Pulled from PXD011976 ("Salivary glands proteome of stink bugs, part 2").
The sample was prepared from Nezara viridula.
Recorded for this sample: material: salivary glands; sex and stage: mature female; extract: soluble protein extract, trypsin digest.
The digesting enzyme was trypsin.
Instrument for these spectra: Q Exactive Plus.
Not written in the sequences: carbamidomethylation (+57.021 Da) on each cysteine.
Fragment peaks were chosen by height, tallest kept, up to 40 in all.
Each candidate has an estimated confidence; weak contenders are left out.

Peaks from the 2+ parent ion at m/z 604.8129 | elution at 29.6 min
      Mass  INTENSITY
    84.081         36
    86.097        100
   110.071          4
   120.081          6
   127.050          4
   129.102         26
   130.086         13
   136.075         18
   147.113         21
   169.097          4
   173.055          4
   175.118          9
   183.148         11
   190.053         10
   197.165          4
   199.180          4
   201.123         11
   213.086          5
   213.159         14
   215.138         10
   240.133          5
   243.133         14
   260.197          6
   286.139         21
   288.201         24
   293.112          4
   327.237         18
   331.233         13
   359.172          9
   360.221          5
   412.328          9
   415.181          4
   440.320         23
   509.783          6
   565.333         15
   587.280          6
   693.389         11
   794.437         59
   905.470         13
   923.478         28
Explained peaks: 147.113 y1 +K, 260.197 y2 +L, 331.233 y3 +A, 565.333 y5 +SF, 693.389 y6 +Q, 794.437 y7 +T, 923.478 y8 +E, 173.055 b2 +GD, 286.139 b3 +L, 415.181 b4 +E, 129.102 y1-H2O, 130.086 y1-NH3, 905.470 y8-H2O, 509.783 y9-H2O(2+), 215.138 int(LE-CO), 243.133 int(LE), 84.081 K-NH3 immonium, 86.097 L/I immonium, 120.081 F immonium
ID: GDLETQSFALK
Probability: 99%
Other possibilities: none
Mods: none
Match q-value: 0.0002
Species: Nezara viridula
Order not fixed by the main ion series: G1-D2, S7-F8